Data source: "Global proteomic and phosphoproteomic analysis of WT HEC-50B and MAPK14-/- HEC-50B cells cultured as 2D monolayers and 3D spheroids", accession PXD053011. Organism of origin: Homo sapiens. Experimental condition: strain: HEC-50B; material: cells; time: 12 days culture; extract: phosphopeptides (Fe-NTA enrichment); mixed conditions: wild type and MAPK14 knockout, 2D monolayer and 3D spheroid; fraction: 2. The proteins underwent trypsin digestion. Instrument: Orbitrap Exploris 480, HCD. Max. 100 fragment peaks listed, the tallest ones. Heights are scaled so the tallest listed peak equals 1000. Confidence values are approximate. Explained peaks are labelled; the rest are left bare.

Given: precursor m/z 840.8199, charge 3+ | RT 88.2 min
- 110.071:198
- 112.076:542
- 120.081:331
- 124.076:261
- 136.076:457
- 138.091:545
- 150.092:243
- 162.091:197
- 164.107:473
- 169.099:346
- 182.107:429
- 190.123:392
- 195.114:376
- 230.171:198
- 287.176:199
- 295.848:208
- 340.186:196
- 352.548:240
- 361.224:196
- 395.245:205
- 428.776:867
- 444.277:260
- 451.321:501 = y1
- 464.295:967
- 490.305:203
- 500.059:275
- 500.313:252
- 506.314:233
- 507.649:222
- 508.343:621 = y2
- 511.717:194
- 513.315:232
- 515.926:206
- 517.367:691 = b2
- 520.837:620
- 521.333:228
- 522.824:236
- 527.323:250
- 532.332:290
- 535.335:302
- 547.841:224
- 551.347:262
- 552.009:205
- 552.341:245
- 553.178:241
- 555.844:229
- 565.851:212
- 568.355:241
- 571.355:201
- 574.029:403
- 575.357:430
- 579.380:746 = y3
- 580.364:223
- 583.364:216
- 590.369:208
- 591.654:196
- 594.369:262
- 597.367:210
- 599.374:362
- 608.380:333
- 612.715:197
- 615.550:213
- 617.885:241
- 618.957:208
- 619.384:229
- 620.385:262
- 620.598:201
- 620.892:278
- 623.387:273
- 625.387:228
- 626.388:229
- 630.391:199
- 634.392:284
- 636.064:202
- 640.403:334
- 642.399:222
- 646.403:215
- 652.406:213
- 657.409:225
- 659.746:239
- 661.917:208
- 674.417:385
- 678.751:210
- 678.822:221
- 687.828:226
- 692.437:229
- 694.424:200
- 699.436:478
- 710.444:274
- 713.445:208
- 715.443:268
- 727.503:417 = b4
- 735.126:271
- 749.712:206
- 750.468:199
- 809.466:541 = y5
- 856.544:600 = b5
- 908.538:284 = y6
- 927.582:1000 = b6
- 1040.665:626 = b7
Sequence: [TMTpro]-VLPLEALVTDAGEVTEAGK[TMTpro], 99%
Calculated mass: 2519.4344 Da; Mass error: +1.4 ppm; Intensity explained: 19%; Bond coverage: 10 of 18; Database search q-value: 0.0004; Taxon: Homo sapiens; Residues whose order the peaks leave open: V1-L2, P3-L4, V8-E13, T15-E16